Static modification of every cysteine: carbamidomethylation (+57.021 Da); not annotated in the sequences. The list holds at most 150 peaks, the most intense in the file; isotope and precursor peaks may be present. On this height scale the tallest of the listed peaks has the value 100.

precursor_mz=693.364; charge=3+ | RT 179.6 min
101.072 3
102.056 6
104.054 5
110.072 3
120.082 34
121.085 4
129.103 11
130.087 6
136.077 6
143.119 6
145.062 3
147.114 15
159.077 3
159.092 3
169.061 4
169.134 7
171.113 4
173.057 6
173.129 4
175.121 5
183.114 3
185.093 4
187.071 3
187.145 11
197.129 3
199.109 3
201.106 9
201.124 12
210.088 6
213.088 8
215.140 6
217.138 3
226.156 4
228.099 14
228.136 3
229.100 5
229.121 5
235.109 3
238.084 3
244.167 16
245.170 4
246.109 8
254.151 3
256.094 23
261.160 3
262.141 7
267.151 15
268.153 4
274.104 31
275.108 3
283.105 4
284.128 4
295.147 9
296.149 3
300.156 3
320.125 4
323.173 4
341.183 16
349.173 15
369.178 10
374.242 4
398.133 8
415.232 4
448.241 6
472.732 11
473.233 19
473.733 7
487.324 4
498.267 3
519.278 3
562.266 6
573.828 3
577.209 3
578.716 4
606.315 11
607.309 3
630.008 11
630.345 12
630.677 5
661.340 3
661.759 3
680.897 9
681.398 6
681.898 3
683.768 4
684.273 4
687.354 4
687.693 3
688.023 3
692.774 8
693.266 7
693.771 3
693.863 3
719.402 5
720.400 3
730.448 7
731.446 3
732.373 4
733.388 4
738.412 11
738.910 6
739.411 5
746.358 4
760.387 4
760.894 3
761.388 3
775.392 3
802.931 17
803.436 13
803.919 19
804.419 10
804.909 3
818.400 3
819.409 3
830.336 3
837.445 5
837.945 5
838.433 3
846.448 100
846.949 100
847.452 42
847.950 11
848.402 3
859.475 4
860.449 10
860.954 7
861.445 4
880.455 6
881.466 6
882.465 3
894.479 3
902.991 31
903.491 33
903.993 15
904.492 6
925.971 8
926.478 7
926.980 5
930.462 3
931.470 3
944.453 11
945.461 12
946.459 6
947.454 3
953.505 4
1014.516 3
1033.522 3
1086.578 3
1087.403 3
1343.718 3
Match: DGTISEDTIRASLISAVSDK
Chance of being right: 99%
Chemical formula: C86H148N24O35
Share of listed intensity explained: 54%
Bonds covered: 14 of 19
Protein: Tumor susceptibility gene 101 protein (TSG101, Q99816)
Position in protein: 218-237
Species: Homo sapiens
Neutral mass: 2077.070 Da
Order taken from the database: D1-G2, T8-I9, R10-L13
Identified fragments:
102.06  imm E
129.10  y1-H2O
130.09  y1-NH3
143.12  internal-AV-CO
145.06  a2
147.11  y1
159.08  internal-GT
171.11  internal-AV
173.06  b2
173.13  internal-IS-CO
183.11  internal-IS-H2O
187.15  internal-TI-CO
197.13  internal-TI-H2O
201.12  internal-IS
215.14  internal-TI
246.11  a3
256.09  b3-H2O
262.14  y2
274.10  b3
275.11  b3 M+1
295.15  y6-NH3 2+
349.17  y3
369.18  b4-H2O
448.24  y4
519.28  y5
573.83  y11 2+
606.32  y6
680.90  y13 2+
681.40  y13 2+ M+1
681.90  y13 2+ M+2
687.35  prec-H2O 3+
687.69  prec-H2O 3+ M+1
688.02  prec-H2O 3+ M+2
719.40  y7
720.40  y7 M+1
738.41  y14 2+
738.91  y14 2+ M+1
739.41  y14 2+ M+2
802.93  y15 2+
803.44  y15 2+ M+1
837.45  y16-H2O 2+
837.95  y16-H2O 2+ M+1
846.45  y16 2+
846.95  y16 2+ M+1
847.45  y16 2+ M+2
847.95  y16 2+ M+3
894.48  y17-NH3 2+
902.99  y17 2+
903.49  y17 2+ M+1
903.99  y17 2+ M+2
904.49  y17 2+ M+3
953.51  y18 2+

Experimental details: Species sampled: Homo sapiens. The sample: material: colorectal tissue, microdissected cells (FFPE); clinical group: adenoma. Digestion enzyme: trypsin. These are HCD spectra.